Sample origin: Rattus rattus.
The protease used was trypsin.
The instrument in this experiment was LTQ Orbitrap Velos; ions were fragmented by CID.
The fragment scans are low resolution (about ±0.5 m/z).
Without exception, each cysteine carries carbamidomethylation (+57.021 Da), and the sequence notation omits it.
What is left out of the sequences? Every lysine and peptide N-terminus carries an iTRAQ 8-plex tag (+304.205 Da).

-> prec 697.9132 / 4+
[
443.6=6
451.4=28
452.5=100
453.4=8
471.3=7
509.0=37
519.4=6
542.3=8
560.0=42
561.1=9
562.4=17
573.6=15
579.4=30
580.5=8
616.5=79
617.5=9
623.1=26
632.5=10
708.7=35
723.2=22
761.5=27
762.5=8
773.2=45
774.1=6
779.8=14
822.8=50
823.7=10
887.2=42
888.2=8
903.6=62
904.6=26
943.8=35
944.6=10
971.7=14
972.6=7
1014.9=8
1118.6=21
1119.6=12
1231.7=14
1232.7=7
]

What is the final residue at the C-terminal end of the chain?
That is lysine (K).

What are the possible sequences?
DVIEPLFLLAEVEIPNIQK (99%)

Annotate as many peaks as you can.
452.5 is y5²⁺, 616.5 is b8²⁺, 903.6 is y5, 822.8 is b12²⁺, 773.2 is b11²⁺, 560.0 is b7²⁺, 887.2 is b13²⁺, 509.0 is y6²⁺, 708.7 is b10²⁺, 943.8 is b14²⁺, 579.4 is y2, 451.4 is y1, 761.5 is b4, 904.6 is y5 isotope, 623.1 is y8²⁺, 723.2 is y10²⁺, 1118.6 is b7, 562.4 is y2-NH3, 573.6 is y7²⁺, 971.7 is b6, 1231.7 is b8, 779.8 is y11²⁺, 1119.6 is b7 isotope, 632.5 is b3, 762.5 is b4 isotope, 1014.9 is y15²⁺, 580.5 is y2 isotope, 1232.7 is b8 isotope, 972.6 is b6 isotope, 519.4 is b2

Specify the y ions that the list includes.
y1, y2, y5, y6, y7, y8, y10, y11 and y15.

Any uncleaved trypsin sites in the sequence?
Zero missed sites.

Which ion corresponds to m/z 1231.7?
The peak at m/z 1231.7 belongs to b8, i.e. the first 8 residues (DVIEPLFL), charge 1+.